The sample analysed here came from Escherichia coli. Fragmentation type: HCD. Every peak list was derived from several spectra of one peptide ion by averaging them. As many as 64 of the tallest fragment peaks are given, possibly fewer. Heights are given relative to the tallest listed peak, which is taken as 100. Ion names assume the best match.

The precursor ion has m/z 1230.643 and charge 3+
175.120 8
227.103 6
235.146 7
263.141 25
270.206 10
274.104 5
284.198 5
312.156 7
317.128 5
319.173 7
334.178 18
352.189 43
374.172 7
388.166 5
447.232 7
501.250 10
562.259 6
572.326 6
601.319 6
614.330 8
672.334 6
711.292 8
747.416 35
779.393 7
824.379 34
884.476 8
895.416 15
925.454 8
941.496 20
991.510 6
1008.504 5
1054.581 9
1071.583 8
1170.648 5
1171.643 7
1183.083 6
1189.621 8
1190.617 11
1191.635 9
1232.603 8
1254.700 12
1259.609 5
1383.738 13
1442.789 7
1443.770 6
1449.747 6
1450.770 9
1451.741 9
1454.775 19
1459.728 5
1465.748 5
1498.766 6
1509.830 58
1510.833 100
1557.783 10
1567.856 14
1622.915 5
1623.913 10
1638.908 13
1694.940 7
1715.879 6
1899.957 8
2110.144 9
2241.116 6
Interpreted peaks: y1 175.12 | y9 1071.58 | y10 1170.65 | y13 1509.83 | y14 1622.92 | y10 isotope 1171.64 | y13 isotope 1510.83 | y14 isotope 1623.91
Rank 1: N(+0.98)ELLEFPTPFTYKVMGQALPELVDQVVEVVQR
Match probability: 0.60
Other candidates: none